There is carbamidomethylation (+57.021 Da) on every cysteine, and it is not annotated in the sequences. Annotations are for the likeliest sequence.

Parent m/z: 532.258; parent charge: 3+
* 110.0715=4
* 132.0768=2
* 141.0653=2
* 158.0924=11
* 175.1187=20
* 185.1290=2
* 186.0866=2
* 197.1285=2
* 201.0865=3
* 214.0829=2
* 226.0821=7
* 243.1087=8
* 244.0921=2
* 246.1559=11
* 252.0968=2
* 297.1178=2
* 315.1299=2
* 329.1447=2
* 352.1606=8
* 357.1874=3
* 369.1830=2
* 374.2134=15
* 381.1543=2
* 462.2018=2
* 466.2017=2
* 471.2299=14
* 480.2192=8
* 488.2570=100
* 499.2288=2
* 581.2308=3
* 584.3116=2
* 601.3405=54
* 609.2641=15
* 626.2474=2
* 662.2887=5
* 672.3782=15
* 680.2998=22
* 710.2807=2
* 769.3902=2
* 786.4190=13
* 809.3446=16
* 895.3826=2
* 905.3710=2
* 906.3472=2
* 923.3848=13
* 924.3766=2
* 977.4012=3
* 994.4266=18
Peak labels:
mz,ion
110.0715,imm. H
158.0924,y1-17
175.1187,y1
185.1290,int. AL
186.0866,int. NA
201.0865,int. EA
226.0821,int. EN-18
243.1087,int. NQ
244.0921,int. EN
246.1559,y2
297.1178,int. AEN-18
315.1299,int. AEN
329.1447,int. QEA
352.1606,b3
357.1874,y3-17
374.2134,y3
381.1543,int. DHQ
466.2017,int. HQEA
471.2299,y4-17
480.2192,b4
488.2570,y4
584.3116,y5-17
601.3405,y5
609.2641,b5
662.2887,b6-18
672.3782,y6
680.2998,b6
769.3902,y7-17
786.4190,y7
809.3446,b7
905.3710,b8-18
923.3848,b8
977.4012,b9-17
994.4266,b9
Best hit: VDHQEAENALNQAR
Match probability: 0.99
Formula: C64H103N23O25 | Monoisotopic mass: 1593.7495 Da | Intensity explained: 93% | Bond coverage: 11 of 13 | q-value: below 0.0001 | Protein match: YajQ family cyclic di-GMP-binding protein (NMQ05_14680, A0ACD4B4C5) | Protein positions: 12-25

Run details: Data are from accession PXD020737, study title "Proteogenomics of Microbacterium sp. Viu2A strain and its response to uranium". organism=Microbacterium sp. Experimental condition: strain: Viu2A. Proteins were digested with trypsin. Analysis was carried out on Q Exactive HF.